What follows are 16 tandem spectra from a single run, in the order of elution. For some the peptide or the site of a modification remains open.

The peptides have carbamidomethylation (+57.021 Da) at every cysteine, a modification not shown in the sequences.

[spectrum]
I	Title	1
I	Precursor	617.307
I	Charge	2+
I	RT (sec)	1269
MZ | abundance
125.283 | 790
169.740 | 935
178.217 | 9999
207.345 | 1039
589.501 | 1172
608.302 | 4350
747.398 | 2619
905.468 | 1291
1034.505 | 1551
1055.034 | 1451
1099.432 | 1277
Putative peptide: QAESASEAAK[GG]K, probability 80%; alternatively QAESASEAAKK[GG], probability 10%
The fragments leave the site open.
Marked peaks for the leading candidate: parent-H2O++ 608.302, y_6+ 747.398, y_9+ 1034.505, y_8+ 905.468

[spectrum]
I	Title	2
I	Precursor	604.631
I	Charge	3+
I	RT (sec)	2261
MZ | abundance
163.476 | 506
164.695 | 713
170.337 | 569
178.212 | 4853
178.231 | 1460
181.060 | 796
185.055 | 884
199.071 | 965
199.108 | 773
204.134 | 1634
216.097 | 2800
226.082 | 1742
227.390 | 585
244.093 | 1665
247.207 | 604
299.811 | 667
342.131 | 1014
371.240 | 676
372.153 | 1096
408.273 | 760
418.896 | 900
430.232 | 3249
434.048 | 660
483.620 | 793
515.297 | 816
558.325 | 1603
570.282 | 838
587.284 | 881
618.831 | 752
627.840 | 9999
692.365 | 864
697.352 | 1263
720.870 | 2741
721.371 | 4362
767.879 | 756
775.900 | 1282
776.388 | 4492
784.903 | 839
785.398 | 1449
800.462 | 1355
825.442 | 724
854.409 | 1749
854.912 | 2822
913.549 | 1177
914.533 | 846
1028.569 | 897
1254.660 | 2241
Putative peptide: NEQGEPEDLK[GG]KPEGK, probability 98%
Modifications: a diglycine remnant of ubiquitin on K10 | Elemental formula: C75H122N22O30 | Order taken from the database: N1-E2, P6-E7, P12-E13, G14-K15
Marked peaks: y_10++ 627.840, y_13-NH3++ 776.388, y_12++ iso1 721.371, y_4+ 430.232, a_2+ 216.097, y_12++ 720.870, y_10+ 1254.660, b_2-H2O+ 226.082, b_2+ 244.093, y_2+ 204.134, y_5+ 558.325, y_13++ iso1 785.398, y_6+ 800.462, y_13-H2O++ 775.900, internal PEDLK[GG] 697.352, y_7+ 913.549, b_3+ 372.153, internal PED 342.131, y_8+ 1028.569, y_11++ 692.365, y_13++ 784.903, y_10-H2O++ 618.831, internal PEDLK[GG]K 825.442, internal K[GG]K 371.240

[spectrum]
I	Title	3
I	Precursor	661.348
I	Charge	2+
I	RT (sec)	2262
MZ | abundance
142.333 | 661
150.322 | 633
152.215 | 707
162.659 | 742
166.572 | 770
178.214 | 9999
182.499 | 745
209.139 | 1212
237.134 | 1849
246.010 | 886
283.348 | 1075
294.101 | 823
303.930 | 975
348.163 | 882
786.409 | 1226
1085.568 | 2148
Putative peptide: HVEAVAYYK[GG]K, probability 50%; alternatively HVEAVAYYKK[GG], probability 10%
The fragments leave the site open.
Marked peaks for the leading candidate: y_8+ 1085.568, b_2+ 237.134, y_5+ 786.409, a_2+ 209.139, b_3-H2O+ 348.163

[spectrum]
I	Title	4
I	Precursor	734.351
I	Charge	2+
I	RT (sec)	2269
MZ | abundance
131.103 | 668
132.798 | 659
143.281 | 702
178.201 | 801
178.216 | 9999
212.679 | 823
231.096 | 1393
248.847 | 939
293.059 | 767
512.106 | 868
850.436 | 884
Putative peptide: TEVCQTCSK[GG]LK, probability 55%
Marked peaks: b_2+ 231.096, y_6+ 850.436

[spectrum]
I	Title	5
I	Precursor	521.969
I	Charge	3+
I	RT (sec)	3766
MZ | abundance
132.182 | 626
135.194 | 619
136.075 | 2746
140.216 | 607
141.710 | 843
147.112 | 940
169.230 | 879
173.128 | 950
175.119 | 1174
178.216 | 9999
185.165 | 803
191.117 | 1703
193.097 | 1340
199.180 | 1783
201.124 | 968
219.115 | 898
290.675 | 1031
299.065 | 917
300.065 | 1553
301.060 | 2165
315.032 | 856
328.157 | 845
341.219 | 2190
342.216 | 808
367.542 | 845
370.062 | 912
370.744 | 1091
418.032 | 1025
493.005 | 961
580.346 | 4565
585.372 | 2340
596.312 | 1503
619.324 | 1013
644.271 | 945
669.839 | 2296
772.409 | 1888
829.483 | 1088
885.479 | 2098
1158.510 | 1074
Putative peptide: KPMSLASGLVPAAPPK, probability 90%
Modifications: none | Elemental formula: C71H122N18O19S | Order taken from the database: K1-G8, P11-A13
Marked peaks: y_6+ 580.346, y_3+ 341.219, b_9+ 885.479, b_8+ 772.409, y_6++ 290.675, y_1+ 147.112

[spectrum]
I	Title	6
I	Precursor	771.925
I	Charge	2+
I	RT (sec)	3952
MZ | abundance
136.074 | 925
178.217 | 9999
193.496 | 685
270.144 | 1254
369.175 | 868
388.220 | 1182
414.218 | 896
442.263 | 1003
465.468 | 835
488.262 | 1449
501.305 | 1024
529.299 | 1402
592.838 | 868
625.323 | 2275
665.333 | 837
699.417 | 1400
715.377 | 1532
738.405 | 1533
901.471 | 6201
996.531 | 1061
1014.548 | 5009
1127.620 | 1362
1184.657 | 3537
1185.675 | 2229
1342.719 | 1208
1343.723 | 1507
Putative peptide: LSSAGLIYLHFGHK, probability 99%
Modifications: none | Elemental formula: C73H111N19O18 | Order taken from the database: S3-A4, F11-K14
Marked peaks: y_7+ 901.471, y_8+ 1014.548, y_10+ 1184.657, y_5+ 625.323, y_6+ 738.405, y_13++ 715.377, y_12+ iso1 1343.723, y_4+ 488.262, b_6+ 529.299, y_9+ 1127.620, b_3-H2O+ 270.144, y_12+ 1342.719, a_6+ 501.305, imm Y 136.074, y_10++ 592.838

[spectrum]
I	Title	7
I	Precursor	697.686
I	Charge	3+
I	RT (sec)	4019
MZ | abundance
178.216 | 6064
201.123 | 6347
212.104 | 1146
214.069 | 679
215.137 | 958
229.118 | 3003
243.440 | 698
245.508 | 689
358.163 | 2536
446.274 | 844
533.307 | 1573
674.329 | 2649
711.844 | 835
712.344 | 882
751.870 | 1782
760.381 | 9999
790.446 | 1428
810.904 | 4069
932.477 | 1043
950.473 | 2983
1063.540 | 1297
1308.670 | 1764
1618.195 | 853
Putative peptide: DLELTPNSGTLCGSLSGK[GG]K, probability 95%
Modifications: a diglycine remnant of ubiquitin on K18 | Elemental formula: C86H147N25O33S | Order taken from the database: D1-L2, S8-T10, G13-L15, G17-K19
Marked peaks: y_14++ 760.381, a_2+ 201.123, y_15++ 810.904, b_2+ 229.118, y_8+ 950.473, b_3+ 358.163, y_14-NH3++ 751.870, y_12+ 1308.670, y_4+ 533.307, y_7+ 790.446, y_9+ 1063.540, internal PN 212.104, y_8-H2O+ 932.477, internal LT 215.137, y_13++ iso1 712.344, y_3+ 446.274, y_13++ 711.844

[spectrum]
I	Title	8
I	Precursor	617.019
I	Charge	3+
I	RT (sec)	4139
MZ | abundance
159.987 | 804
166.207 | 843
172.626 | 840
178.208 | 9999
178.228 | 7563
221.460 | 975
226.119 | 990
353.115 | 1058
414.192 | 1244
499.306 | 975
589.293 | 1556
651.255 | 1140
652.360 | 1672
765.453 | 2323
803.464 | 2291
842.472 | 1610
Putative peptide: DKDKELLK[GG]LTQYLK, probability 80%; alternatively DKDK[GG]ELLKLTQYLK, probability 10%
The fragments leave the site open.
Marked peaks for the leading candidate: y_6+ 765.453, y_12++ 803.464, y_5+ 652.360, b_7+ 842.472, b_2-H2O+ 226.119

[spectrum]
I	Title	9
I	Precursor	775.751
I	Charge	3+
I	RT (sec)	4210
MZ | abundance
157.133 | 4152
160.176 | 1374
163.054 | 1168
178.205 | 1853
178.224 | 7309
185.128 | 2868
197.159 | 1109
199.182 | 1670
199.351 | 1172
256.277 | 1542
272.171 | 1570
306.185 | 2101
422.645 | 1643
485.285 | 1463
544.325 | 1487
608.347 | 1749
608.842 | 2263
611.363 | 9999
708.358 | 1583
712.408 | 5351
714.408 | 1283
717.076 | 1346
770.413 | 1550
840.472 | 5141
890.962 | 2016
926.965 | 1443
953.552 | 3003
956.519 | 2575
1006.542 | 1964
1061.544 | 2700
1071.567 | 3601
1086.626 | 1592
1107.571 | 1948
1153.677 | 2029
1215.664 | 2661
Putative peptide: ALETSK[GG]ADLESLLQTPGGKPR, probability 90%
Modifications: a diglycine remnant of ubiquitin on K6 | Elemental formula: C99H169N29O35 | Order taken from the database: A1-L2, T4-E10, S11-L12, P16-K19, P20-R21
Marked peaks: y_6+ 611.363, y_7+ 712.408, y_8+ 840.472, a_2+ 157.133, y_9+ 953.552, b_2+ 185.128, y_6++ 306.185, y_11+ 1153.677, y_18++ 1006.542, y_2+ 272.171

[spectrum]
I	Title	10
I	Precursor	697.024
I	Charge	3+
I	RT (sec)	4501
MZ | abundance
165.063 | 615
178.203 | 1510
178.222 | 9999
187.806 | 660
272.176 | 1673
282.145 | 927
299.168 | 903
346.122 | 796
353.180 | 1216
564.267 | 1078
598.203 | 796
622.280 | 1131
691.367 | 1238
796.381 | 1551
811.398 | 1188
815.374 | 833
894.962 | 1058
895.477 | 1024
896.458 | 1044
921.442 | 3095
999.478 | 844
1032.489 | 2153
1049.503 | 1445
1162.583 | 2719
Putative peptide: QGLAVTDEILQGK[GG]SDWSK, probability 90%
Modifications: a diglycine remnant of ubiquitin on K13 | Elemental formula: C90H145N25O32 | Order taken from the database: Q1-L3, A4-I9, G12-K13, S14-K18
Marked peaks: y_7+ 921.442, y_9+ 1162.583, y_8-NH3+ 1032.489, b_8-H2O+ 796.381, y_8+ 1049.503, b_4-NH3+ 353.180, y_5+ 622.280, b_3-NH3+ 282.145, b_3+ 299.168, internal TDE 346.122

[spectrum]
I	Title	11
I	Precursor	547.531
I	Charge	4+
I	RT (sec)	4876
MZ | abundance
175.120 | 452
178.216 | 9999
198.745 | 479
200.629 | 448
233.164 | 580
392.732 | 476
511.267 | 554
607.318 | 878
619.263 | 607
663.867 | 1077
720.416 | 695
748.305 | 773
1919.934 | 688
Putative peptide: HYGFNEILK[GG]HINELSMK, probability 90%
Modifications: a diglycine remnant of ubiquitin on K9 | Elemental formula: C98H151N27O28S | Order taken from the database: H1-N5, L8-N12, E13-K17
Marked peaks: y_10++ 663.867, y_5+ 607.318, b_6+ 748.305, y_11++ 720.416, b_5+ 619.263

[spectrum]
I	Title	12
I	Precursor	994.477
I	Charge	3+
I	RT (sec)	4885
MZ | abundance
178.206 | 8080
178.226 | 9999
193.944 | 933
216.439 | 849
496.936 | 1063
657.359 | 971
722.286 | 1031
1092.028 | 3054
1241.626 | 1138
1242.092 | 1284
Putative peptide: [Gln->pyro-Glu]-QM[Oxidation]LQGK[GG]PLADTMRPDTLQDYFGQSK, probability 60%
Marked peaks: y_19++ 1092.028, y_21++ 1241.626

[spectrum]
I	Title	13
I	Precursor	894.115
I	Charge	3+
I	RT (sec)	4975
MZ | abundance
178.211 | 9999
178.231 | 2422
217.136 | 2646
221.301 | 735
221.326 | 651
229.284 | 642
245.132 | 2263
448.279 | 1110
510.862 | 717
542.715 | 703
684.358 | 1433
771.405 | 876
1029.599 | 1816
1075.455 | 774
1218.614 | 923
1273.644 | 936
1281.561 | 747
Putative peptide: MIVSDIMQQAQYDQPLEK[GG]STKL, probability 50%; alternatively MIVSDIMQQAQYDQPLEKSTK[GG]L, probability 10%
The fragments leave the site open.
Marked peaks for the leading candidate: a_2+ 217.136, b_2+ 245.132, y_8+ 1029.599, y_4+ 448.279, y_20++ 1218.614

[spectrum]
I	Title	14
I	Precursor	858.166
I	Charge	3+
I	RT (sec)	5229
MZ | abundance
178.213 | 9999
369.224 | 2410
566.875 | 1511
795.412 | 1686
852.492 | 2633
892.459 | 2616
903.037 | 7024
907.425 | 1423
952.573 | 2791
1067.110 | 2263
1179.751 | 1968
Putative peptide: QAQIEVVPSASALIIKALK[GG]EPPR, probability 30%; alternatively QAQIEVVPSASALIIK[GG]ALKEPPR, probability 30%
The fragments leave the site open.
Marked peaks for the leading candidate: y_16++ 903.037, y_17++ 952.573, parent-NH3+++ 852.492, y_3+ 369.224

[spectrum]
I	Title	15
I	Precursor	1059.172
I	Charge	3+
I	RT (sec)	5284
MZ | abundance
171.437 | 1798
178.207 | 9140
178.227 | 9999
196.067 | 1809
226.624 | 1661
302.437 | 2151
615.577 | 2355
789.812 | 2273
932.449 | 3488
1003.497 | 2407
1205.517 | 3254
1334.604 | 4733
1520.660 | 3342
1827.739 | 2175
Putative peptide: TAQTILEK[GG]EAEDVIWEDSASENQEGLR, probability 60%
Marked peaks: y_12+ 1334.604, y_8+ 932.449, y_13+ 1520.660, y_11+ 1205.517, y_9+ 1003.497

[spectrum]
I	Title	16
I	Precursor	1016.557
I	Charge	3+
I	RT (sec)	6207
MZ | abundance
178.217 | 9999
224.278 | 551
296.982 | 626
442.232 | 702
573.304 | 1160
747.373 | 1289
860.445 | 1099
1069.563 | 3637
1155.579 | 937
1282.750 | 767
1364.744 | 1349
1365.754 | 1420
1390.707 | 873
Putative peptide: NADK[GG]VLELMNKLLSPVVPQISAPQSNK, probability 40%; alternatively NADKVLELMNK[GG]LLSPVVPQISAPQSNK, probability 20%
The fragments leave the site open.
Marked peaks for the leading candidate: y_10+ 1069.563, y_24-NH3++ 1365.754, y_13+ 1364.744, y_5+ 573.304

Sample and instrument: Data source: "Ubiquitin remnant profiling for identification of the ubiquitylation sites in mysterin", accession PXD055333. The sample material stems from Homo sapiens. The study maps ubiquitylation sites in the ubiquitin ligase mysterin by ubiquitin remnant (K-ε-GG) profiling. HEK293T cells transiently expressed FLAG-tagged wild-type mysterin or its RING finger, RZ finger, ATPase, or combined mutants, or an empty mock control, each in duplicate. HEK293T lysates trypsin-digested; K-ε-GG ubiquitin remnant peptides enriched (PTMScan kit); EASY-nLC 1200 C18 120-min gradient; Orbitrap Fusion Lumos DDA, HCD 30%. The peptides result from digestion with trypsin. MS instrument: Orbitrap Fusion Lumos | fragmentation: HCD.